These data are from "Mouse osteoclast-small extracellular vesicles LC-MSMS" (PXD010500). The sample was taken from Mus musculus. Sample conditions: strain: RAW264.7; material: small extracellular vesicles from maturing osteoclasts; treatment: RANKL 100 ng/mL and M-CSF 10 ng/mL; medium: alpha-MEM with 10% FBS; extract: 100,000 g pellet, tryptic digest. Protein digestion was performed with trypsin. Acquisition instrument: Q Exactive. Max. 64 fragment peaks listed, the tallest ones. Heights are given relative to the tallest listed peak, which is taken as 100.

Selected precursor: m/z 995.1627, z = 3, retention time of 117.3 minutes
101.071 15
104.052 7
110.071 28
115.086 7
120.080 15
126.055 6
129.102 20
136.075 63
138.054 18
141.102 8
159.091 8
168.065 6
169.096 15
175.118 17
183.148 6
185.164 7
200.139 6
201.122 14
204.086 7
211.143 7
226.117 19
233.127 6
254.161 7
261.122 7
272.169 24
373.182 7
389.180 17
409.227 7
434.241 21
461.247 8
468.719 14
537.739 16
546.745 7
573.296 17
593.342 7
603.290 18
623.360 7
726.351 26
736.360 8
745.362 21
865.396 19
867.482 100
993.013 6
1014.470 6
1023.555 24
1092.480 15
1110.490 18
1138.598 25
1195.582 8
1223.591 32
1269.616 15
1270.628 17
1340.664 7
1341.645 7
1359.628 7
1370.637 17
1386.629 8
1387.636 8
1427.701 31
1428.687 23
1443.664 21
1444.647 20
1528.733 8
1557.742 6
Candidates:
#1 RTDSIYEASSLYGISAMDGVPFTLHPR, probability 99%
Monoisotopic mass: 2982.4546 Da | Precursor mass error: +3.9 ppm | Matched intensity: 63% | Bonds covered: 19 of 26 | Species: Mus musculus
Fragment assignments:
y7	867.482
imm Y	136.075
b11	1223.591
y13	1427.701
imm H	110.071
y10	1138.598
y9	1023.555
y2	272.169
y7^2	434.241
b13	1443.664
b7	865.396
b11-H2O^2	603.290
b10	1110.490
b5	573.296
y11 M+1	1270.628
y1	175.118
y11	1269.616
b10-H2O	1092.480
imm F	120.080
b8^2	468.719
int SI	201.122
b12 M+1	1387.636
b6	736.360
b12	1386.629
a11	1195.582
b10-H2O^2	546.745
b3	373.182
y12	1340.664
y3	409.227
y2-H2O	254.161
y5	623.360
imm M	104.052